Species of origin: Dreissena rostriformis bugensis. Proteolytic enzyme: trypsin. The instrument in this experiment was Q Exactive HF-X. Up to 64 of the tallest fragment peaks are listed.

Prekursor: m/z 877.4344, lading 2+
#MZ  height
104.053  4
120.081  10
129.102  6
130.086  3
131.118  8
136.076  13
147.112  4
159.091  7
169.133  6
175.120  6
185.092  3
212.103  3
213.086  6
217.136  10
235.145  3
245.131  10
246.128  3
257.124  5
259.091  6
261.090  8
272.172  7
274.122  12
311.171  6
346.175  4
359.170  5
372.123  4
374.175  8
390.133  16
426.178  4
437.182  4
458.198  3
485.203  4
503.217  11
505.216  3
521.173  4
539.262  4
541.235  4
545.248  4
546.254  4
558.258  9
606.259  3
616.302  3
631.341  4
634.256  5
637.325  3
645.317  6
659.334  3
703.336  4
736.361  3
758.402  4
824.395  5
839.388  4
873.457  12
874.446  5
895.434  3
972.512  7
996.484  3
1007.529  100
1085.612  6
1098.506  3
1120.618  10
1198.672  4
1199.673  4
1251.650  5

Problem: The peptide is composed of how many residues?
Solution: It contains 15 residues.

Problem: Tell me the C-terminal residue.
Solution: R, arginine.

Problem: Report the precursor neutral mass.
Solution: 1752.854 Da, which is the difference m/z − 1.00728 multiplied by 2.

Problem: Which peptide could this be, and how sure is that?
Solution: LMEQ[+0.9840]MIPGYTGFIPR
Confidence in the match: near certain

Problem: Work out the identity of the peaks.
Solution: y1 175.120, y2 272.172, y9 1007.529, y10 1120.618, y11 1251.650, b2 245.131, b3 374.175, b4 503.217, b5 634.256, b4-H2O 485.203, a2 217.136, a3 346.175, a5 606.259, internal EQ[+0.9840] 259.091, internal ME 261.090, internal MEQ[+0.9840]-H2O 372.123, internal MEQ[+0.9840] 390.133, internal MEQ[+0.9840]M 521.173, imm(M) 104.053, imm(F) 120.081, imm(Y) 136.076

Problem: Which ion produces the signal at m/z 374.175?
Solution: m/z 374.175 = b3; the first 3 residues (LME), charge 1+.

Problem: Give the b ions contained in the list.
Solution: b2, b3, b4 and b5.

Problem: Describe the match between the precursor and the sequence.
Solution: The theoretical m/z is 877.4362, which gives an error of -2.1 ppm.

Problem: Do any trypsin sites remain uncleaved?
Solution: No missed cleavages.